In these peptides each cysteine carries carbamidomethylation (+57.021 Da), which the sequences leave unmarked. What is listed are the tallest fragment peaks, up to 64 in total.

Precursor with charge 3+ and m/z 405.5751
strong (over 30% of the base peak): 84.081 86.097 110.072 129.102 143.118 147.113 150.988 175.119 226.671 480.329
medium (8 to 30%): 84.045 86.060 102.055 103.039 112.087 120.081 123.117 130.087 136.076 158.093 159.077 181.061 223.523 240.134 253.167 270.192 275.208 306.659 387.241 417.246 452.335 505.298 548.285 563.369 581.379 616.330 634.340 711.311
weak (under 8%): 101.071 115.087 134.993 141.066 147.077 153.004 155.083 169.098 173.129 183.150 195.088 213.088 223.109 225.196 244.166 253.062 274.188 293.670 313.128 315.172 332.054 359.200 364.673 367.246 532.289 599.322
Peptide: IRPLTETEKK - 99%
Theoretical neutral mass: 1213.7030 Da
Matched intensity: 49%
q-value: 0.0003
From protein: Nucleolar complex-associated protein 3 (NOC3, Q07896)
Residues: 194-203
Observed mass: 1213.703 Da
Ions assigned: 129.102 (y1-H2O); 86.097 (imm(L/I)); 175.119 (b3-H2O++); 84.081 (imm(K-NH3)); 480.329 (b4); 147.113 (y1); 253.167 (b2-NH3); 505.298 (y4); 102.055 (imm(E)); 130.087 (y1-NH3); 275.208 (y2); 270.192 (b2); 452.335 (a4); 634.340 (y5); 84.045 (imm(E-H2O)); 563.369 (b5-H2O); 616.330 (y5-H2O); 112.087 (imm(R-NH3)); 581.379 (b5); 367.246 (b3)

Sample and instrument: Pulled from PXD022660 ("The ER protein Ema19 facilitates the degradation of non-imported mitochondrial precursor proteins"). The study covers Chlamydomonas reinhardtii and Saccharomyces cerevisiae. Recorded for this sample: material: cell lysate; medium: full medium with 2% glucose; extract: GFP-Trap co-immunoprecipitation, on-bead tryptic digest. enzyme=trypsin. The mass spectrometer used for acquisition was Q Exactive HF. Fragment m/z values are singly charged equivalents where a charge could be assigned, and as recorded otherwise.